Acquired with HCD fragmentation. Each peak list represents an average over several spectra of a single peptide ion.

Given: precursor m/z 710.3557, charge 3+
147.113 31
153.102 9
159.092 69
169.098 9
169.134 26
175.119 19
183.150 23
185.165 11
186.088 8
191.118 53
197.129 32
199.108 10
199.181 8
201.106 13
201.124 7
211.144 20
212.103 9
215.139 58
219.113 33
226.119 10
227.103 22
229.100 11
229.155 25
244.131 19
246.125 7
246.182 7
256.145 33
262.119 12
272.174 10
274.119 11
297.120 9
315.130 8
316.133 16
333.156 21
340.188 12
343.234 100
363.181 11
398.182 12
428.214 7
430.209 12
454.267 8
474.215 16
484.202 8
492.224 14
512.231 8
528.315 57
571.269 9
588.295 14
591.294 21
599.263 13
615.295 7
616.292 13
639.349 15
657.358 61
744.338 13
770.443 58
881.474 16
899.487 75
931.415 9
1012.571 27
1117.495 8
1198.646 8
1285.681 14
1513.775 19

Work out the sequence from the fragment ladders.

Precursor m/z = 710.3557, charge = 3+, neutral mass = 2128.045 Da.

y series, reading in from the C-terminus, initial value water plus a proton (19.018):
y1 147.113: +128.095 = K
y2 246.182: +99.069 = V
y3 343.234: +97.052 = P
y5 528.315: +185.081 = perhaps A + N, or G + Q (order unknown)
y6 657.358: +129.043 = E
y7 770.443: +113.085 = L/I
y8 899.487: +129.044 = E
y9 1012.571: +113.084 = L/I
y10 1198.646: +186.075 = W
y11 1285.681: +87.035 = S
y13 1513.775: +228.094 = perhaps D + L/I, or E + V, or M + P, or N + N (order unknown)
Subtract the last y ion from the whole peptide (MH+): 615.28 = a stretch of undetermined residues

b ladder (N-terminus first), start = proton (1.007):
b2 219.113: +218.106 = perhaps A + F (order unknown)
b3 333.156: +114.043 = N
b4 430.209: +97.053 = P
b5 616.292: +186.083 = W
b? 931.415: +315.123 = perhaps E + W (order unknown)
b? 1117.495: +186.080 = W

Partial sequence: {218.106}NPW{228.094}SWLELE{185.081}PVK. L stands for leucine or isoleucine, which have the same mass.

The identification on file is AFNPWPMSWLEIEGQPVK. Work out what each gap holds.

218.106: AF, 218.106 by calculation
228.094: PM, 228.093 by calculation
185.081: GQ, 185.080 by calculation
The peptide's calculated mass is 2128.045 Da.

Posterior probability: 0.99
Labelled peaks: 147.11 (y1), 246.18 (y2), 343.23 (y3), 528.32 (y5), 657.36 (y6), 770.44 (y7), 899.49 (y8), 1012.57 (y9), 1198.65 (y10), 1285.68 (y11), 1513.78 (y13), 219.11 (b2), 333.16 (b3), 430.21 (b4), 616.29 (b5), 931.42 (b8), 1117.50 (b9), 229.16 (y2-NH3), 454.27 (y4-NH3), 256.15 (y5-NH3 2+), 639.35 (y6-H2O), 881.47 (y8-H2O), 316.13 (b3-NH3), 599.26 (b5-NH3), 191.12 (a2), 588.30 (a5), 169.13 (int. PV-CO), 186.09 (int. GQ), 197.13 (int. PV), 201.11 (int. PM-CO), 212.10 (int. NP), 226.12 (int. QP), 229.10 (int. PM), 246.13 (int. SW-CO), 262.12 (int. FN), 274.12 (int. SW), 297.12 (int. EGQ-H2O), 315.13 (int. EGQ), 398.18 (int. NPW), 428.21 (int. IEGQ), 512.23 (int. PWPM), 615.30 (int. PMSWL), 744.34 (int. PMSWLE), 159.09 (imm W)